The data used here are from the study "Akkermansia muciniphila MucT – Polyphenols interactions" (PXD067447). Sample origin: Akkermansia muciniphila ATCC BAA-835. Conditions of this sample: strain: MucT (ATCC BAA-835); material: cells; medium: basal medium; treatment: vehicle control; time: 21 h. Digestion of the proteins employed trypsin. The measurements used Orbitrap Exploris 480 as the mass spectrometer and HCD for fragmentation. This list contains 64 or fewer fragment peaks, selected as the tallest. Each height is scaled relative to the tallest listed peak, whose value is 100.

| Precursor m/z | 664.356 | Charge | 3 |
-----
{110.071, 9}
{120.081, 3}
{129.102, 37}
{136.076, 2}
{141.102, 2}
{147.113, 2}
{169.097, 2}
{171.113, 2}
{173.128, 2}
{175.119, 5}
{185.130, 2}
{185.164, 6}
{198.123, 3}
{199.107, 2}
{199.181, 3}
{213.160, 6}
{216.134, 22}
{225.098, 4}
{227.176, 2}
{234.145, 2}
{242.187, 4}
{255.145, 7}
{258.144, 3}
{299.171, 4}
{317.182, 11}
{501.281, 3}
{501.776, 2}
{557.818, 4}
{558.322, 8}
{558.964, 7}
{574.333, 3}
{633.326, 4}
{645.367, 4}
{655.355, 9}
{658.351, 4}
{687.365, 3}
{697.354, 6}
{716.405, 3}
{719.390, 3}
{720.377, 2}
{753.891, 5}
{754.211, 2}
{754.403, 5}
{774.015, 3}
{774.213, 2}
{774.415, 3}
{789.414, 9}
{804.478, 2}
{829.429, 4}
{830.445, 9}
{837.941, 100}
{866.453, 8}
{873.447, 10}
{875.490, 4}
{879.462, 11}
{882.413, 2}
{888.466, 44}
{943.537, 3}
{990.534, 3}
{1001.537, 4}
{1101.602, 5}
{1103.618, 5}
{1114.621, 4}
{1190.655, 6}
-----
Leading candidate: SKTPALQAFGRDMTQLAR
Certainty: near certain
Formula: C85H143N27O26S
Share of listed intensity explained: 58%
Backbone bonds with an ion: 10 of 17
Protein match: ATPase AAA-2 domain protein (Amuc_0059, B2ULB6)
Neutral mass: 1990.046 Da
Ions assigned:
-----
{110.071, 9} <unknown>
{120.081, 3} <Imm-F>
{129.102, 37} <unknown>
{136.076, 2} <unknown>
{141.102, 2} <int PA-CO>
{147.113, 2} <unknown>
{169.097, 2} <int PA>
{171.113, 2} <unknown>
{173.128, 2} <unknown>
{175.119, 5} <y1>
{185.130, 2} <int AL>
{185.164, 6} <unknown>
{198.123, 3} <b2-H2O>
{199.107, 2} <b2-NH3>
{199.181, 3} <unknown>
{213.160, 6} <unknown>
{216.134, 22} <b2>
{225.098, 4} <unknown>
{227.176, 2} <unknown>
{234.145, 2} <unknown>
{242.187, 4} <unknown>
{255.145, 7} <unknown>
{258.144, 3} <unknown>
{299.171, 4} <b3-H2O>
{317.182, 11} <b3>
{501.281, 3} <b10++>
{501.776, 2} <unknown>
{557.818, 4} <unknown>
{558.322, 8} <unknown>
{558.964, 7} <y15+++>
{574.333, 3} <unknown>
{633.326, 4} <y11++>
{645.367, 4} <unknown>
{655.355, 9} <unknown>
{658.351, 4} <precursor-H2O+++>
{687.365, 3} <unknown>
{697.354, 6} <y12++>
{716.405, 3} <unknown>
{719.390, 3} <y6>
{720.377, 2} <unknown>
{753.891, 5} <y13++>
{754.211, 2} <unknown>
{754.403, 5} <unknown>
{774.015, 3} <unknown>
{774.213, 2} <unknown>
{774.415, 3} <unknown>
{789.414, 9} <y14++>
{804.478, 2} <unknown>
{829.429, 4} <y15-NH3++>
{830.445, 9} <unknown>
{837.941, 100} <y15++>
{866.453, 8} <unknown>
{873.447, 10} <b16++>
{875.490, 4} <unknown>
{879.462, 11} <y16-H2O++>
{882.413, 2} <unknown>
{888.466, 44} <y16++>
{943.537, 3} <unknown>
{990.534, 3} <unknown>
{1001.537, 4} <b10>
{1101.602, 5} <unknown>
{1103.618, 5} <unknown>
{1114.621, 4} <unknown>
{1190.655, 6} <unknown>
-----